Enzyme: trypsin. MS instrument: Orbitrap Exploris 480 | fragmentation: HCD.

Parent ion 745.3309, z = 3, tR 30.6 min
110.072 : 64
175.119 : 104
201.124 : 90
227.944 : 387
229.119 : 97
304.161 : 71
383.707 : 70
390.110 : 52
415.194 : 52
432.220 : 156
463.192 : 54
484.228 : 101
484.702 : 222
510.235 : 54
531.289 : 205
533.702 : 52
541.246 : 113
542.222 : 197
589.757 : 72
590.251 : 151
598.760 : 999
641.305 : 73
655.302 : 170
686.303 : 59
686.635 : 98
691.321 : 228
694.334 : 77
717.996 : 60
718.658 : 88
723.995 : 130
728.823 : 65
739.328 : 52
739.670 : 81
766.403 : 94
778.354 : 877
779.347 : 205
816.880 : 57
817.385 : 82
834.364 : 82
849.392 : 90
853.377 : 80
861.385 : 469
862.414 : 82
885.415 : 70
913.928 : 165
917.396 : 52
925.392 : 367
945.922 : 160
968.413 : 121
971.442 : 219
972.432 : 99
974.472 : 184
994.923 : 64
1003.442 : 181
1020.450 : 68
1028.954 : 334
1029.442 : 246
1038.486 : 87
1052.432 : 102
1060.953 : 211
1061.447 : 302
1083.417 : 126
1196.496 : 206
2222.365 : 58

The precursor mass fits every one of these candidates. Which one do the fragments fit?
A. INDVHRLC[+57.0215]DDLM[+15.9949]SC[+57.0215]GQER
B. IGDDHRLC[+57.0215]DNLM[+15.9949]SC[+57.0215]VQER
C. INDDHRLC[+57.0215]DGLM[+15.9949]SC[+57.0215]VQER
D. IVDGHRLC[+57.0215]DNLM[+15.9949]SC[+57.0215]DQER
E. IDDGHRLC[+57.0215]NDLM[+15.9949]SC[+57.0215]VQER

E, which is IDDGHRLC[+57.0215]NDLM[+15.9949]SC[+57.0215]VQER.

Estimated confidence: 0.99
Peak labels: imm(H) = 110.072, y1+ = 175.119, a2+ = 201.124, b2+ = 229.119, y2+ = 304.161, int(C[+57.0215]ND) = 390.110, y3-NH3+ = 415.194, y3+ = 432.220, y7++ = 463.192, b8++ = 484.228, y4+ = 531.289, b9++ = 541.246, b10-H2O++ = 589.757, b10-NH3++ = 590.251, b10++ = 598.760, b11++ = 655.302, y5+ = 691.321, b6+ = 694.334, precursor-CH4SO+++ = 723.995, b12++ = 728.823, precursor-H2O+++ = 739.328, y6+ = 778.354, y7-CH4SO+ = 861.385, y15-CH4SO++ = 913.928, y7+ = 925.392, y15++ = 945.922, y16-CH4SO++ = 971.442, y8-CH4SO+ = 974.472, y16-NH3++ = 994.923, y16++ = 1003.442, y8-H2O+ = 1020.450, y17-CH4SO++ = 1028.954, y8+ = 1038.486, y17-NH3++ = 1052.432, y17++ = 1060.953, y17++ isotope = 1061.447, b10+ = 1196.496